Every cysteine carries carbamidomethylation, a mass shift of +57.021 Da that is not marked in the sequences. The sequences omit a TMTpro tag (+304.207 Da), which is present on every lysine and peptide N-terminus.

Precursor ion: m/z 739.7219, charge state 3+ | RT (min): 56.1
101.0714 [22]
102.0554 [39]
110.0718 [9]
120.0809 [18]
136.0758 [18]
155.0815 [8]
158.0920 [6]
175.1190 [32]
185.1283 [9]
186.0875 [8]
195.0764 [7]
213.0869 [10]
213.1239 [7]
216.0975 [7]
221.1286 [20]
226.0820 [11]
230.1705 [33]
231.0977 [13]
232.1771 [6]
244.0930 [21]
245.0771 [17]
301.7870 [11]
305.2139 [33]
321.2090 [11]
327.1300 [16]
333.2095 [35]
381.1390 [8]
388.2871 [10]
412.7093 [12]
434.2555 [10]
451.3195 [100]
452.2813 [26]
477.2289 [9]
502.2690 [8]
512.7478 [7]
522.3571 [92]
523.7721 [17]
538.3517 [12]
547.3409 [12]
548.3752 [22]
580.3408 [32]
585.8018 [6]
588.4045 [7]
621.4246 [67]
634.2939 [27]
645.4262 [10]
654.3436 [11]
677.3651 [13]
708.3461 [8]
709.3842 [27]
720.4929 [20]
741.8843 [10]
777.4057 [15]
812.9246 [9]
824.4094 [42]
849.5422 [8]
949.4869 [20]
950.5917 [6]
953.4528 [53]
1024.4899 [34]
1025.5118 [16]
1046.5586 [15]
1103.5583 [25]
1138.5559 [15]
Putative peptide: FQEDEANETEVVAK
Conf.: 99%
Precursor error: -0.9 ppm; Precursor neutral mass: 2216.144 Da; Order not shown by the fragments: N7-E8
Annotated peaks: 101.0714 is immonium Q, 102.0554 is immonium E, 120.0809 is immonium F, 158.0920 is int AN-CO, 186.0875 is int AN, 213.0869 is int ET-H2O, 216.0975 is int NE-CO, 226.0820 is int NE-H2O, 231.0977 is int ET, 244.0930 is int NE, 245.0771 is int ED, 305.2139 is cleaved tag, 451.3195 is y1, 452.2813 is b1, 522.3571 is y2, 580.3408 is b2, 621.4246 is y3, 709.3842 is b3, 720.4929 is y4, 824.4094 is b4, 849.5422 is y5, 950.5917 is y6, 953.4528 is b5, 1024.4899 is b6

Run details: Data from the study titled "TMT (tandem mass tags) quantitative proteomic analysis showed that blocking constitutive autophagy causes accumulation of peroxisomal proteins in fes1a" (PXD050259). Taxonomy: Arabidopsis thaliana. The peptides result from digestion with trypsin. Note that the data were acquired on Q Exactive HF with HCD fragmentation.